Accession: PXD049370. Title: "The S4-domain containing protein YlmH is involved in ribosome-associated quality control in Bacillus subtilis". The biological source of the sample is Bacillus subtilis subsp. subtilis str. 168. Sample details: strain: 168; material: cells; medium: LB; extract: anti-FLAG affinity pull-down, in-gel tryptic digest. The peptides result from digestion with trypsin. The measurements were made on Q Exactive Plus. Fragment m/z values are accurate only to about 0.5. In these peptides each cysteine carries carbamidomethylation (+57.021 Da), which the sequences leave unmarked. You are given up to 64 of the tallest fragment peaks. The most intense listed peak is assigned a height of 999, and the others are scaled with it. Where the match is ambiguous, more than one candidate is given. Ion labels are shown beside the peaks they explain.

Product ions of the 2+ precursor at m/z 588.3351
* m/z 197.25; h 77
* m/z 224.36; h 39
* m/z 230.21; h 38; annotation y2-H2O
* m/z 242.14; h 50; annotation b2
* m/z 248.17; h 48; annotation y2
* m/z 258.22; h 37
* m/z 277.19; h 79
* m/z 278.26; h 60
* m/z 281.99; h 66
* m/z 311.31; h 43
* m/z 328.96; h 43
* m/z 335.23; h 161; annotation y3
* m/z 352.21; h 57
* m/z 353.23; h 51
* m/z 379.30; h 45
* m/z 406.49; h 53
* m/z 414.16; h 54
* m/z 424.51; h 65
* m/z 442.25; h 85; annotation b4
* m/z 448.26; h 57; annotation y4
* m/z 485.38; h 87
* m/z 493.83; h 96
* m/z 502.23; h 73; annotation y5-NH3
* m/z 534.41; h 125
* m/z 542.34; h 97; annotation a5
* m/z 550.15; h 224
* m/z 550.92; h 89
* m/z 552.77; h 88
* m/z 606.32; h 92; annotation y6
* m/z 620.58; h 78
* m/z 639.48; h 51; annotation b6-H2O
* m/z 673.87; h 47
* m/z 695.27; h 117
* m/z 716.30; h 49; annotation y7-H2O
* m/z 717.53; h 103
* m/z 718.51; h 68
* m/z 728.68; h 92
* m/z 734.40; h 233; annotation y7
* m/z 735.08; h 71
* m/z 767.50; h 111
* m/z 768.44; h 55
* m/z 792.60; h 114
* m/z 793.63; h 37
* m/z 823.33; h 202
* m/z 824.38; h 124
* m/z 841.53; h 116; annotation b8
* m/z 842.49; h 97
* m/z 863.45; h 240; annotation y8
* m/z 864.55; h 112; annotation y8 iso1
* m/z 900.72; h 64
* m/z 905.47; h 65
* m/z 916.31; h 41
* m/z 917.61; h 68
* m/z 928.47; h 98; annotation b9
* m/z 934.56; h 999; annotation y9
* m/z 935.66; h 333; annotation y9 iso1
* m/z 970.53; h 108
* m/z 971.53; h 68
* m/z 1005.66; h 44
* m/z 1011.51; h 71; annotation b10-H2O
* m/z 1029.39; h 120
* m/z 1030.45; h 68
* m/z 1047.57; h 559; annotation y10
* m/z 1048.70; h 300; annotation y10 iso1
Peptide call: KLAEQSALSTK
Est. probability: 99%
Modifications: none
Formula: C50H90N14O18
Calculated mass: 1174.6558 Da
Precursor mass error: -0.1 ppm
Share of listed intensity explained: 53%
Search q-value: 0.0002
Protein: Methyl-accepting chemotaxis protein McpC (mcpC, P54576)
Protein positions: 515-525